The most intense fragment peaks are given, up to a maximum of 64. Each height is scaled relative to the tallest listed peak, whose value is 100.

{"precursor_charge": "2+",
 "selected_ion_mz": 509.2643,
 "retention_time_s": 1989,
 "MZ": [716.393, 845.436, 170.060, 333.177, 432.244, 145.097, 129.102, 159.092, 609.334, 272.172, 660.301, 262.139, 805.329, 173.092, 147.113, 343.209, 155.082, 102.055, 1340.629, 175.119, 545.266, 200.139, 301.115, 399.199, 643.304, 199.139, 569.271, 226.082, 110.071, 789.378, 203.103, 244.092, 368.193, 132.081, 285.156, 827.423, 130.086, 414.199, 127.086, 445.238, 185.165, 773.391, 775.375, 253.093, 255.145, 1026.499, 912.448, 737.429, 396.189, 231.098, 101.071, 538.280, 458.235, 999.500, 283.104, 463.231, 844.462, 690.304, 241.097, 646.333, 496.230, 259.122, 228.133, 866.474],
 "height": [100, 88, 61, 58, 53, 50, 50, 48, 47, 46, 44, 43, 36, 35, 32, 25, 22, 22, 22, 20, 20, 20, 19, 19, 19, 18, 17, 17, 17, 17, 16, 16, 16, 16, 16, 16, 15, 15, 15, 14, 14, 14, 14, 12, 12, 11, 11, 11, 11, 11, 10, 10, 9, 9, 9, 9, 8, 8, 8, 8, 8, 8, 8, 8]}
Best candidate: ATEGNIVADK [near certain, 99%]
Modifications: none | Chemical formula: C42H72N12O17 | Calculated monoisotopic mass: 1016.5138 Da | Precursor mass error: +0.2 ppm | Bonds covered: 6 of 9 | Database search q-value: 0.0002 | Protein: Proteasome subunit beta (g.23114, A0A1B6H327) | Neutral mass: 1016.514 Da | Order not shown by the fragments: A1-T2, G4-I6
Matched peaks:
716.393  y(7)
845.436  y(8)
333.177  y(3)
432.244  y(4)
145.097  a(2)
129.102  y(1)-H2O
262.139  y(2)
173.092  b(2)
147.113  y(1)
155.082  b(2)-H2O
102.055  imm. E
301.115  int EGN
285.156  int GNI
827.423  y(8)-H2O
130.086  y(1)-NH3
414.199  int EGNI
283.104  int EGN-H2O

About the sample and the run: Sample conditions: organism: Cuerna striata; material: spermatostyles (pooled from several males); extract: SDS-PAGE gel slice, in-gel tryptic digest; fraction: gel slice 3. Proteins were digested with trypsin. Data were collected on Orbitrap Fusion Lumos.